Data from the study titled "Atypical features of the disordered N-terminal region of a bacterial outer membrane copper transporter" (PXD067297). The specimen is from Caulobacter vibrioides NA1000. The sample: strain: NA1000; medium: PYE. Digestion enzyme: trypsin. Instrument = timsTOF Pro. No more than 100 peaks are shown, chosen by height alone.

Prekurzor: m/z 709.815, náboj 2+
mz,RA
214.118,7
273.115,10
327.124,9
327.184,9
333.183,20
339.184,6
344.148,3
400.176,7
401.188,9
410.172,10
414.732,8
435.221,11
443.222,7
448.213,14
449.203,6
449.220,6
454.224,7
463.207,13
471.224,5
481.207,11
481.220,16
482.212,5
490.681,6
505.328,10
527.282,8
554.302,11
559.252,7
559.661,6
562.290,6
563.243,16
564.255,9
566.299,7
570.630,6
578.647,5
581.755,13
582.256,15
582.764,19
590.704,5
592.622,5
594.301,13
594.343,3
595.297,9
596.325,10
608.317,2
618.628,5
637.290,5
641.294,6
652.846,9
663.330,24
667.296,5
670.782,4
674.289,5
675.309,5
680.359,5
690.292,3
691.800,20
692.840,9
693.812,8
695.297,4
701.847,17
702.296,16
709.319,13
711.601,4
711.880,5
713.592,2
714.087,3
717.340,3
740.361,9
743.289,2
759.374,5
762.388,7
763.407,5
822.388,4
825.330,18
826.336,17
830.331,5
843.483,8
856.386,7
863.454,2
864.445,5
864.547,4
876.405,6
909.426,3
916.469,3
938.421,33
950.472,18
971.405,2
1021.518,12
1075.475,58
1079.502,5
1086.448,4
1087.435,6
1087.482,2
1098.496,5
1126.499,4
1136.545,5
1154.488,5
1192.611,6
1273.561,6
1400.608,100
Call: AGQSHLDFDDTGR - 0.99
Formula: C58H87N19O23 | Monoisotopic mass: 1417.6222 Da | Intensity explained: 31% | Bond coverage: 8 of 12 | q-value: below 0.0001 | Protein: Glycosyltransferase (CCNA_01066, A0A0H3C6E6) | Location: 101-113 | Observed mass: 1417.615 Da | Cleavage: one end was not made by the enzyme | Residues the ladder does not order: G2-Q3, D7-F8, T11-R13
Marked peaks: b4-NH3 327.124; y3 333.183; b4 344.148; y4 448.213; y4 isotope 449.220; b5-H2O 463.207; b5 481.220; y5 563.243; a6 566.299; y10++ 581.755; y10++ isotope 582.256; b6 594.301; y12++ 674.289; y7 825.330; y7 isotope 826.336; b8 856.386; y8 938.421; b9 971.405; y9 1075.475; b10 1086.448; y11-NH3 1273.561